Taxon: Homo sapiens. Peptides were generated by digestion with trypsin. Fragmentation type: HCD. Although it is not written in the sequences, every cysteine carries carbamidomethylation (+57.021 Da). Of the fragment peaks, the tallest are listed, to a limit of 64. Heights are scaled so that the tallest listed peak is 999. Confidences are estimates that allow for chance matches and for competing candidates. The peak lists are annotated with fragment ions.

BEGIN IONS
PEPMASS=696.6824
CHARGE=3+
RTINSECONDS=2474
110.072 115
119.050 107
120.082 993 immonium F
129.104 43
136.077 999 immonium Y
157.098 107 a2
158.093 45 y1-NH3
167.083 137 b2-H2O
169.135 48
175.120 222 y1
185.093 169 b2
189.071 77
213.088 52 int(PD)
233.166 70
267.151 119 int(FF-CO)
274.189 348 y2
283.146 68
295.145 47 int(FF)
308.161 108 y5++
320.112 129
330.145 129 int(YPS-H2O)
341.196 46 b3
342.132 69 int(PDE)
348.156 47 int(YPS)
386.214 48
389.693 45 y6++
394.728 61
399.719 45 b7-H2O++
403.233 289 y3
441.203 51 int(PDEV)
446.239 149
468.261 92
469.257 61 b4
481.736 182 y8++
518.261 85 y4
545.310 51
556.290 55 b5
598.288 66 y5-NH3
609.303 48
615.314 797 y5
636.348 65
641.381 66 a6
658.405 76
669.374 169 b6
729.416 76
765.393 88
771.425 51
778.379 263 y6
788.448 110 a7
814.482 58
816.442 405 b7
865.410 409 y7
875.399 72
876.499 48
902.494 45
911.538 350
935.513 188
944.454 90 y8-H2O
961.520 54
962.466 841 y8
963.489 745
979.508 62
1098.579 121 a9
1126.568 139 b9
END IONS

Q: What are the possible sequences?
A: SPRQSLFFYPSYPDEVR
Est. probability: 99%

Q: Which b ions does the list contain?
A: b2, b3, b4, b5, b6, b7 and b9.